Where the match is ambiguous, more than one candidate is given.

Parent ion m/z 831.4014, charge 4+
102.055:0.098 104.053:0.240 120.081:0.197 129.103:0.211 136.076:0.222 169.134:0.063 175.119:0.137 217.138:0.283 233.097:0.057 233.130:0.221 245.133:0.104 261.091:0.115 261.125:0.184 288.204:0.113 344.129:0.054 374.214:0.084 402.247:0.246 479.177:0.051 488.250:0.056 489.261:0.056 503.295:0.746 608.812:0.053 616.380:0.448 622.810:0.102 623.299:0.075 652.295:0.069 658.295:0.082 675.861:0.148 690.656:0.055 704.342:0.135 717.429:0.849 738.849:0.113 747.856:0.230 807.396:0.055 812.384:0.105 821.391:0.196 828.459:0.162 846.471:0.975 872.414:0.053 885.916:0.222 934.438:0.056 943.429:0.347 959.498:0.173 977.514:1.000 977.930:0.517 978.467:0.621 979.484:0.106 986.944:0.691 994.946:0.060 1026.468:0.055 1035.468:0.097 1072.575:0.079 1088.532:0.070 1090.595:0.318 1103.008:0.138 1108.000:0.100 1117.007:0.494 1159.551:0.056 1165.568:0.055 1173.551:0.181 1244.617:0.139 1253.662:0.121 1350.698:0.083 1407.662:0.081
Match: MIKDERWEGVYSFEDSPYLMETLTNLR (confident)
Formula: C148H224N36O47S2
Calculated mass: 3321.5686 Da
Matched intensity: 85%
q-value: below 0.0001
Protein match: Uracil phosphoribosyltransferase (upp, Q6LZE9)
Position in protein: 1-27
Protein's organism: Methanococcus maripaludis
Measured neutral mass: 3321.576 Da
Fragment matches:
175.119	y1+
288.204	y2+
402.247	y3+
503.295	y4+
616.380	y5+
717.429	y6+
846.471	y7+
977.514	y8+
489.261	y8++
1090.595	y9+
1253.662	y10+
675.861	y11++
245.133	b2+
488.250	b4+
1088.532	b8+
1244.617	b10+
622.810	b10++
704.342	b11++
747.856	b12++
821.391	b13++
885.916	b14++
943.429	b15++
986.944	b16++
658.295	b16+++
1035.468	b17++
690.656	b17+++
1117.007	b18++
1173.551	b19++
828.459	y7-H2O+
959.498	y8-H2O+
1072.575	y9-H2O+
738.849	b12-H2O++
812.384	b13-H2O++
977.930	b16-H2O++
1026.468	b17-H2O++
1108.000	b18-H2O++
217.138	a2+
233.097	internal ME-CO
233.130	internal PY-CO
261.091	internal ME
261.125	internal PY
479.177	internal SFED
102.055	imm. E
104.053	imm. M
120.081	imm. F
136.076	imm. Y

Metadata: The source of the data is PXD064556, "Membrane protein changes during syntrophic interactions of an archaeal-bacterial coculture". Species in the dataset: Nitratidesulfovibrio vulgaris str. Hildenborough and Methanococcus maripaludis S2. Recorded for this sample: treatment: monoculture; material: whole cells; medium: CCMA medium, anaerobic, 37 °C; time: stationary phase. The peptides result from digestion with trypsin. MS instrument: Orbitrap Exploris 480 | fragmentation: HCD.